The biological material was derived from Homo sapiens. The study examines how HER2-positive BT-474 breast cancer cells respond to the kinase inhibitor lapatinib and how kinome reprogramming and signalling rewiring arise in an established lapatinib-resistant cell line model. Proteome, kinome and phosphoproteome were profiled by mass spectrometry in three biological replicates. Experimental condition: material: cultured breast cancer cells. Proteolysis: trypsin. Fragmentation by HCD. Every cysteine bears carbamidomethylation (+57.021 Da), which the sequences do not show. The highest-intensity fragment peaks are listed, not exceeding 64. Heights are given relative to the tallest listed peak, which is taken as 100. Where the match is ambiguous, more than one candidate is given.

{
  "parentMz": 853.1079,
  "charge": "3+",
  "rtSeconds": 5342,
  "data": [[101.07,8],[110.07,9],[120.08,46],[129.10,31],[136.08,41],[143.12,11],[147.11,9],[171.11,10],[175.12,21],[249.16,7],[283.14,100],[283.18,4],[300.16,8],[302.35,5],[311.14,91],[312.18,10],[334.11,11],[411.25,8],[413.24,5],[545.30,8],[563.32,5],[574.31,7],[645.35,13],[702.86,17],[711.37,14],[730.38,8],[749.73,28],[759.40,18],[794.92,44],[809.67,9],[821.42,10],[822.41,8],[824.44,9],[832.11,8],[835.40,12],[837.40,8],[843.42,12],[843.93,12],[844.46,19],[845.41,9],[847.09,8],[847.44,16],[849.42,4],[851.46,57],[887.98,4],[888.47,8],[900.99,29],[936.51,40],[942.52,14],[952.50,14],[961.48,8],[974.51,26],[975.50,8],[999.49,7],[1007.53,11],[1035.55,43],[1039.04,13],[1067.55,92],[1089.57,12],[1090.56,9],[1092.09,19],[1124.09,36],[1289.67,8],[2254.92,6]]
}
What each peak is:
y1: 175.12
y2: 312.18
y3: 411.25
y4: 574.31
y5: 711.37
y6: 824.44
y7: 952.50
y8: 1089.57
y8++: 545.30
y10: 1289.67
y10++: 645.35
y11++: 702.86
y12++: 759.40
y13++: 794.92
y14++: 851.46
y15++: 900.99
y16++: 974.51
y17++: 1039.04
y18++: 1067.55
y19++: 1124.09
y19+++: 749.73
b2: 311.14
y16-CH4SO++: 942.52
y18-CH4SO++: 1035.55
y19-CH4SO++: 1092.09
a2: 283.14
precursor-NH3+++: 847.44
internal IG-CO: 143.12
internal IG: 171.11
internal IGE: 300.16
internal GEM[Oxidation]: 334.11
internal LAID: 413.24
Imm-Q: 101.07
Imm-H: 110.07
Imm-F: 120.08
Imm-Y: 136.08
Ranking:
1) FYIGEM[Oxidation]VLAIDSIHQLHYVHR [99%]
Calculated monoisotopic mass: 2556.2947 Da
Precursor mass error: +2.8 ppm
Intensity explained: 76%
Bond coverage: 18 of 20
Protein match: Serine/threonine-protein kinase MRCK beta (CDC42BPB, Q9Y5S2)
Location: 179-199
Neutral mass: 2556.302 Da